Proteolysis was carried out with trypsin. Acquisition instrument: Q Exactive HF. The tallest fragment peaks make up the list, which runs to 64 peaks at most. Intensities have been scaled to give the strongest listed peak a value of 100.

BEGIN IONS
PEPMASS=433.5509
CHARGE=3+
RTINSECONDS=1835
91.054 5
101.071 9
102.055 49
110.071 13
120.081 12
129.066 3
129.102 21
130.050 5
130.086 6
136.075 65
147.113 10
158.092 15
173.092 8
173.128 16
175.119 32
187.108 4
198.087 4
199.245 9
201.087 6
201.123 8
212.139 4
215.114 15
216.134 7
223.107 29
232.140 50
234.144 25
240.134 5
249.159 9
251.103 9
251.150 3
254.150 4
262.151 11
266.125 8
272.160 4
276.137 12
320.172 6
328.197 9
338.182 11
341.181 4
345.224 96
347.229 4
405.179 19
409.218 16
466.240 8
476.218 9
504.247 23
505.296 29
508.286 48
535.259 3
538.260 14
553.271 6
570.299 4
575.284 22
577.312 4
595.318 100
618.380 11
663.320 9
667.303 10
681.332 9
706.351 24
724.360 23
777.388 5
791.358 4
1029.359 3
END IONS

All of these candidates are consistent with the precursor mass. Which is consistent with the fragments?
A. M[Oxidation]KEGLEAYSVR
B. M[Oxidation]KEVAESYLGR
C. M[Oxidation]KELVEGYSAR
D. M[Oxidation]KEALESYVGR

The answer is B, M[Oxidation]KEVAESYLGR. Ion types: b and y; matched: 6 for A, 11 for B, 4 for C and 5 for D.

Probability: 0.99
Annotated peaks:
175.12,y1
232.14,y2
345.22,y3
508.29,y4
595.32,y5
724.36,y6
276.14,b2
405.18,b3
504.25,b4
575.28,b5
791.36,b7
158.09,y1-NH3
215.11,y2-NH3
328.20,y3-NH3
577.31,y5-H2O
706.35,y6-H2O
777.39,y7-H2O
212.14,b2-CH4SO
341.18,b3-CH4SO
173.09,int AE-CO
201.09,int AE
223.11,int SY-CO
251.10,int SY
102.06,imm(E)
136.08,imm(Y)
Probably co-isolated: SLHQSQLASLSK/3 at m/z 433.57, with y1 147.11, b2 201.12, y2 234.14, b3 338.18, y3 347.23, b4 466.24, y5 505.30, b5 553.27, y6 618.38, b6 681.33